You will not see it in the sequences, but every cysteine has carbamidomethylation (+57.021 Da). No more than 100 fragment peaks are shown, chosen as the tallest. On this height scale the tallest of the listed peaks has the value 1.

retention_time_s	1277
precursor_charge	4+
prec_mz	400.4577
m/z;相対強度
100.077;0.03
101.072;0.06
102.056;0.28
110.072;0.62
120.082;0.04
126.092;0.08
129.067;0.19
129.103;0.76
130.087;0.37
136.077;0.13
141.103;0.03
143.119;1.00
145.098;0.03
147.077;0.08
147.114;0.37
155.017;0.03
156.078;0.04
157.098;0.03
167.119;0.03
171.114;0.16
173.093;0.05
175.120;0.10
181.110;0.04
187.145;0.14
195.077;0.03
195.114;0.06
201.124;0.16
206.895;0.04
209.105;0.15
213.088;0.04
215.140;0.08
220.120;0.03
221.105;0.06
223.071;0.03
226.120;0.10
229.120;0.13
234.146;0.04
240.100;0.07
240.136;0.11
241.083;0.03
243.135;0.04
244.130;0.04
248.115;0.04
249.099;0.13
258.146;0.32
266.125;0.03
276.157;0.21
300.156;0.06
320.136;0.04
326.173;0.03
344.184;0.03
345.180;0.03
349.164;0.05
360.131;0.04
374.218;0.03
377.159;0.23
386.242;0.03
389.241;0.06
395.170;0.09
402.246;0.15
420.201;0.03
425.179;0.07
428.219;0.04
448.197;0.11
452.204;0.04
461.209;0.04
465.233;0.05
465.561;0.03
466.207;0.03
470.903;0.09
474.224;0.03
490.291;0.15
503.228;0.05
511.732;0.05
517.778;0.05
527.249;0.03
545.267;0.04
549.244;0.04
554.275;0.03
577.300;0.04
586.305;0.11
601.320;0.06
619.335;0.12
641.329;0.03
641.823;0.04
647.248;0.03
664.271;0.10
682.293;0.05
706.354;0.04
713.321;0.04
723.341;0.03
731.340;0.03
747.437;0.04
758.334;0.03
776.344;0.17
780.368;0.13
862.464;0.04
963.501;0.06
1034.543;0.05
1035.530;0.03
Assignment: AVEQHATDKETIEK [99%]
Elemental formula: C67H111N19O26
Monoisotopic mass: 1597.7948 Da
Matched intensity: 67%
Bonds covered: 12 of 13
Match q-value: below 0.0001
Protein: Slk19p (KER1, Q5ADT0)
Taxon: Candida albicans
Precursor neutral mass: 1597.802 Da
Peak identities: 147.114 y1, 276.157 y2, 389.241 y3, 490.291 y4, 619.335 y5, 747.437 y6, 374.218 y6++, 862.464 y7, 963.501 y8, 1034.543 y9, 517.778 y9++, 586.305 y10++, 171.114 b2, 300.156 b3, 428.219 b4, 129.103 y1-H2O, 130.087 y1-NH3, 258.146 y2-H2O, 601.320 y5-H2O, 577.300 y10-H2O++, 641.329 y11-H2O++, 641.823 y11-NH3++, 143.119 a2, 145.098 internal-AT-CO, 173.093 internal-AT, 181.110 internal-HA-CO, 187.145 internal-TI-CO, 201.124 internal-VE-CO, 209.105 internal-HA, 215.140 internal-TI, 229.120 internal-VE, 243.135 internal-IE, 244.130 internal-DK, 266.125 internal-QH, 326.173 internal-ETI-H2O, 344.184 internal-ETI, 345.180 internal-TDK, 377.159 internal-EQH-H2O, 395.170 internal-EQH, 425.179 internal-HATD, 466.207 internal-EQHA, 474.224 internal-TDKE, 101.072 immonium Q, 102.056 immonium E, 110.072 immonium H

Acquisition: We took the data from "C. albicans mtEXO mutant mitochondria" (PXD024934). The specimen is from Candida albicans. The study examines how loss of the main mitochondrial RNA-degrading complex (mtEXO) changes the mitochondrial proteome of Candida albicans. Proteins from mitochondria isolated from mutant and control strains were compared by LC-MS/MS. Conditions of this sample: material: isolated mitochondria; extract: FASP trypsin digest. Protease used: trypsin. Spectra from LTQ Orbitrap Elite, fragmentation method HCD.